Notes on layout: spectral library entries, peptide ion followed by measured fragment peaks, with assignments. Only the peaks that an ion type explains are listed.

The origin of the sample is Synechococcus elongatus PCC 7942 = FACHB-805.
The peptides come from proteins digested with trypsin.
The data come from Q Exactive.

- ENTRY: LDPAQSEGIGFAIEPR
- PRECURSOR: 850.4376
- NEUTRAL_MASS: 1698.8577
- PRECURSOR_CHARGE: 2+
|m/z|rel. int. [%]|assignment|
|:---|:---|:---|
|101.071|28|Imm-Q|
|120.081|6|Imm-F|
|141.102|33|internal PA-CO|
|169.097|39|internal PA|
|175.119|17|y1+|
|200.103|7|internal AQ|
|201.123|7|a2+|
|213.087|8|internal DP|
|216.098|5|internal QS|
|229.118|6|b2+|
|255.145|15|y2-NH3+|
|272.171|100|y2+|
|284.124|12|internal DPA|
|297.156|53|internal PAQ|
|326.170|6|b3+|
|384.187|11|y3-NH3+|
|397.208|6|b4+|
|401.214|16|y3+|
|412.182|6|internal DPAQ|
|513.231|6|internal PAQSE|
|514.299|7|y4+|
|525.267|5|b5+|
|585.335|19|y5+|
|727.874|6|y14-NH3++|
|732.404|8|y6+|
|736.380|7|y14++|
|789.425|56|y7+|
|902.507|9|y8+|
|959.530|47|y9+|
|1088.572|23|y10+|
|1175.605|56|y11+|
|1285.652|5|y12-H2O+|
|1286.640|9|y12-NH3+|
|1303.662|18|y12+|
|1374.703|12|y13+|
|1471.744|5|y14+|
$$$$
Reliability: very high

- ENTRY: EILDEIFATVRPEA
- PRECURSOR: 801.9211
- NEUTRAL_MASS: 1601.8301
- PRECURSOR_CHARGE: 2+
|m/z|rel. int. [%]|assignment|
|:---|:---|:---|
|102.055|13|a1+|
|120.081|16|Imm-F|
|201.123|17|internal TV|
|215.139|100|a2+|
|225.123|12|b2-H2O+|
|227.102|15|internal PE|
|229.118|39|internal LD|
|243.134|50|b2+|
|245.077|29|internal DE|
|316.150|20|y3+|
|338.207|12|b3-H2O+|
|340.150|6|internal LDE-H2O|
|357.224|6|internal TVR|
|358.161|37|internal LDE|
|428.260|6|internal ATVR|
|453.234|11|b4-H2O+|
|455.224|6|y4-NH3+|
|471.245|12|b4+|
|472.250|22|y4+|
|571.321|13|y5+|
|582.277|6|b5-H2O+|
|600.286|9|b5+|
|672.366|29|y6+|
|743.404|41|y7+|
|890.471|84|y8+|
|1003.554|32|y9+|
|1132.598|19|y10+|
|1247.626|29|y11+|
|1360.709|13|y12+|
$$$$
Reliability: very high

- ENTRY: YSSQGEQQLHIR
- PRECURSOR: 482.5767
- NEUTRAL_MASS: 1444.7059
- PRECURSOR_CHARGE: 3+
|m/z|rel. int. [%]|assignment|
|:---|:---|:---|
|101.071|15|Imm-Q|
|102.055|6|Imm-E|
|110.072|6|Imm-H|
|136.076|100|Imm-Y|
|159.076|4|internal GE-CO|
|175.119|21|y1+|
|187.071|4|internal GE|
|216.098|6|internal SQ|
|223.108|20|a2+|
|251.102|4|b2+|
|251.150|4|internal LH|
|288.203|10|y2+|
|315.130|3|internal QGE|
|389.220|4|y6-NH3++|
|425.261|17|y3+|
|538.345|12|y4+|
|545.791|4|y9-H2O++|
|546.287|4|y9-NH3++|
|666.403|10|y5+|
|777.435|5|y6-NH3+|
|794.462|9|y6+|
|980.525|15|y8+|
$$$$
Reliability: very high

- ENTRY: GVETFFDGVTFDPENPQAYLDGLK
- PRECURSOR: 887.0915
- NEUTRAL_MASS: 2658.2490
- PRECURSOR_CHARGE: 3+
|m/z|rel. int. [%]|assignment|
|:---|:---|:---|
|102.055|19|Imm-E|
|120.081|100|Imm-F|
|129.102|97|a2+|
|130.086|19|y1-NH3+|
|136.076|12|Imm-Y|
|147.113|33|y1+|
|157.097|64|b2+|
|185.092|14|internal DP-CO|
|199.108|34|internal PE-CO|
|213.087|36|internal DP|
|221.128|49|internal TF-CO|
|226.118|44|internal PQ|
|227.103|61|internal PE|
|249.123|28|internal TF|
|258.144|12|a3+|
|263.102|17|internal FD|
|286.139|25|b3+|
|297.156|24|internal PQA|
|317.218|36|y3+|
|320.124|16|internal FDG|
|341.145|55|internal PEN|
|364.149|24|internal TFD|
|369.177|21|b4-H2O+|
|432.247|20|y4+|
|456.172|11|internal DPEN|
|460.218|11|internal PQAY|
|502.773|33|y9++|
|516.247|15|b5-H2O+|
|545.331|25|y5+|
|688.331|16|internal PQAYLD|
|708.391|31|y6+|
|779.429|57|y7+|
|890.462|17|y8-NH3+|
|907.487|14|y8+|
|1004.540|99|y9+|
|1118.582|26|y10+|
|1344.679|25|y12+|
$$$$
Reliability: very high